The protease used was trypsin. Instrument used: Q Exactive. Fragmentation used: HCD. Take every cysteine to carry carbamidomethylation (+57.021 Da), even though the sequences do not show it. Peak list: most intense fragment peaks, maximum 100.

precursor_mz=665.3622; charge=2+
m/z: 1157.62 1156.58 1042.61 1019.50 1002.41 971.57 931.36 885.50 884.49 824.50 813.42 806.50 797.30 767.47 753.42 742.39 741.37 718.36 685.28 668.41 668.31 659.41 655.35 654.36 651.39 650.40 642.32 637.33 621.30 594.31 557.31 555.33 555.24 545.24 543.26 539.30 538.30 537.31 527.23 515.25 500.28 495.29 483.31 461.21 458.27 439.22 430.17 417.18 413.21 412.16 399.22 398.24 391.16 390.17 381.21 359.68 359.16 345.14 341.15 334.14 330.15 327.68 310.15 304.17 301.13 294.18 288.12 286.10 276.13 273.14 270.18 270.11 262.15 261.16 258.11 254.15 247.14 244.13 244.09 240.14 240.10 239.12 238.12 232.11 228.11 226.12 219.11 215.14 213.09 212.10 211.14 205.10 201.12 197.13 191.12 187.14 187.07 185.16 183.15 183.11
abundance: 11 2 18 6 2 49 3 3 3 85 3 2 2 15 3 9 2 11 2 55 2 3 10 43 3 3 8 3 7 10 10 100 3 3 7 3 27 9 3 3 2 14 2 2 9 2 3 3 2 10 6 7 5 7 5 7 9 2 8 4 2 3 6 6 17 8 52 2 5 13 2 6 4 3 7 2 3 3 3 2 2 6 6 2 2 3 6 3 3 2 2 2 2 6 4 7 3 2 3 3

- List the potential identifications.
  - TADAFGVLPPVSR [99%]

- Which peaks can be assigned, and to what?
  262.15 is y2, 458.27 is y4, 555.33 is y5, 668.41 is y6, 767.47 is y7, 824.50 is y8, 971.57 is y9, 1042.61 is y10, 1157.62 is y11, 288.12 is b3, 359.16 is b4, 537.31 is y5-H2O, 538.30 is y5-NH3, 650.40 is y6-H2O, 651.39 is y6-NH3, 806.50 is y8-H2O, 270.11 is b3-H2O, 341.15 is b4-H2O, 545.24 is b6-H2O, 183.15 is internal LP-CO, 187.07 is internal AD, 191.12 is internal AF-CO, 197.13 is internal PV, 205.10 is internal FG, 211.14 is internal LP, 219.11 is internal AF, 258.11 is internal ADA, 270.18 is internal GVL, 276.13 is internal AFG, 294.18 is internal PPV, 304.17 is internal FGV, 334.14 is internal DAF, 381.21 is internal PPVS, 391.16 is internal DAFG

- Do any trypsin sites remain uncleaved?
  No missed cleavages.

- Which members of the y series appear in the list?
  y2, y4, y5, y6, y7, y8, y9, y10 and y11.

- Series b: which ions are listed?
  b3 and b4.

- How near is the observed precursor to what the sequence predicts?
  Calculated m/z 665.3617 implies an error of +0.7 ppm.